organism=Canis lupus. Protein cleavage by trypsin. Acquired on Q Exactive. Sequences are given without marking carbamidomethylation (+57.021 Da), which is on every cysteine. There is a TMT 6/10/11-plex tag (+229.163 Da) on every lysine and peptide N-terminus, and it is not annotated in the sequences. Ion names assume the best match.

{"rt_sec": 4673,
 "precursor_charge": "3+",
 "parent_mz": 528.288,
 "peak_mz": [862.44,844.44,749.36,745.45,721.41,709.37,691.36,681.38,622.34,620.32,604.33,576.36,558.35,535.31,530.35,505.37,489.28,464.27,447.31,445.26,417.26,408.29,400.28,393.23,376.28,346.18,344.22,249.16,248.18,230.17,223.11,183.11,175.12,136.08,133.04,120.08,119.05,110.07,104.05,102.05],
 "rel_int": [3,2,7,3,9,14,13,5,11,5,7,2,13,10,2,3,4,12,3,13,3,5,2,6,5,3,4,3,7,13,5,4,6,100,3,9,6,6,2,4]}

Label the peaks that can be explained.
175.12: y1 +R, 489.28: y4 +NSL, 620.32: y5 +M, 749.36: y6 +Q[+0.9840], 862.44: y7 +L, 344.22: b1 +N, 445.26: b2 +T, 558.35: b3 +L, 721.41: b4 +Y, 844.44: y7-H2O, 417.26: a2, 530.35: a3, 104.05: immonium M, 136.08: immonium Y, 230.17: cleaved tag

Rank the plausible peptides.
NTLYLQ[+0.9840]MNSLR [near certain]

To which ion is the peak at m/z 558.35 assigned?
m/z 558.35 is assigned as b3, that is, the first 3 residues (NTL), charge 1+.

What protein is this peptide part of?
Ig-like domain-containing protein (A0A8I3P3U9), residues 96 to 106; it is shared, with other genes numbering 180.

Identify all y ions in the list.
y1, y4, y5, y6 and y7.

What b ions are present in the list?
b1, b2, b3 and b4.